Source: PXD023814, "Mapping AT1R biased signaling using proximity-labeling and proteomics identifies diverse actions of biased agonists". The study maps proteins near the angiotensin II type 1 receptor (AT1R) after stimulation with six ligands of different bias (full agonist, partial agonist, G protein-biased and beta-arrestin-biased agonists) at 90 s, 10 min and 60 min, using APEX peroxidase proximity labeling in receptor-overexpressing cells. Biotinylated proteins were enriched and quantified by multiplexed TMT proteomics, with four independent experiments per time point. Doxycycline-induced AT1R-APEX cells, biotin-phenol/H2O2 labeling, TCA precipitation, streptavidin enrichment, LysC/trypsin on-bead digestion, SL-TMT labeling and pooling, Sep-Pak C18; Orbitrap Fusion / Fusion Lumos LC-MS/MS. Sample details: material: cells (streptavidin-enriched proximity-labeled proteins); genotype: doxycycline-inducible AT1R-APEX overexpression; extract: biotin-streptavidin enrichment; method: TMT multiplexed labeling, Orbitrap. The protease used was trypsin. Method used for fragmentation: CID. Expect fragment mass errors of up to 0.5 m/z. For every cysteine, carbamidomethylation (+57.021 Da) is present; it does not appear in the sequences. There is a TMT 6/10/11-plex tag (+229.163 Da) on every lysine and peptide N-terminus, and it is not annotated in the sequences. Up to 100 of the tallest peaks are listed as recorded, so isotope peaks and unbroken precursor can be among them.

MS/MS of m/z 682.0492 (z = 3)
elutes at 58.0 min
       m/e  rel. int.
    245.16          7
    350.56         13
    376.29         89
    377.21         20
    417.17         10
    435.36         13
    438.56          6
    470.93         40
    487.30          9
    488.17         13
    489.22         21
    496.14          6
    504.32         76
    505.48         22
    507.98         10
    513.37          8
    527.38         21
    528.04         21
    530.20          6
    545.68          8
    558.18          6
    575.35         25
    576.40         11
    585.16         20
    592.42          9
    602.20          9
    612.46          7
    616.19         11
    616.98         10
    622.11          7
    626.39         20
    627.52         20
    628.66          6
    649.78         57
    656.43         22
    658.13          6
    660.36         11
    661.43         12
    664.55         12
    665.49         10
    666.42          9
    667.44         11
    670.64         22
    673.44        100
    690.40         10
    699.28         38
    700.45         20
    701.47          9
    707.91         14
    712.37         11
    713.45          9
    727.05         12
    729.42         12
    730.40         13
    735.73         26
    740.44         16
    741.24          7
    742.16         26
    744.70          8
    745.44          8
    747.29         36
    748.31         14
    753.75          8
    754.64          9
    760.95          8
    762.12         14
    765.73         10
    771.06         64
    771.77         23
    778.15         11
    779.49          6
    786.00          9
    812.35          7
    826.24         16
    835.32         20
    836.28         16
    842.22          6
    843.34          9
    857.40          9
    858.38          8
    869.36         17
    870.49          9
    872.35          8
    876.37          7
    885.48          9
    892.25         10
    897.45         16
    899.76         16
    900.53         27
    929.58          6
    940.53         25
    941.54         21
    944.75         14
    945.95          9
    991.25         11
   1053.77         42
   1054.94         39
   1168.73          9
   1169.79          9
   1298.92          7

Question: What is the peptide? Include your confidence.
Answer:
* IGLINEALDEGDAQK | 0.99

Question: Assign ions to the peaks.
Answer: y1 at 376.29 | y2 at 504.32 | b13++ at 771.06 | b10++ at 649.78 | b8 at 1053.77 | b7++ at 470.93 | y5 at 747.29 | b7 at 940.53 | y3 at 575.35 | y2 13C at 505.48 | b8++ at 527.38 | y1 13C at 377.21 | b4 at 626.39 | b5 at 740.44 | y5 13C at 748.31 | y5-NH3 at 730.40 | y5-H2O at 729.42 | y3 13C at 576.40 | y4 at 690.40 | b9 at 1168.73 | y2-NH3 or y7-H2O++ at 487.30 | b3 at 513.37 | b5 13C at 741.24 | y6 at 876.37 | y7++ at 496.14

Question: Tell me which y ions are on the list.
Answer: y1, y2, y3, y4, y5, y6 and y7.

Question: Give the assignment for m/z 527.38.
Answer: The signal at m/z 527.38 is annotated b8++: the first 8 residues (IGLINEAL), charge 2+.

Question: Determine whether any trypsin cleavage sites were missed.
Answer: No, none.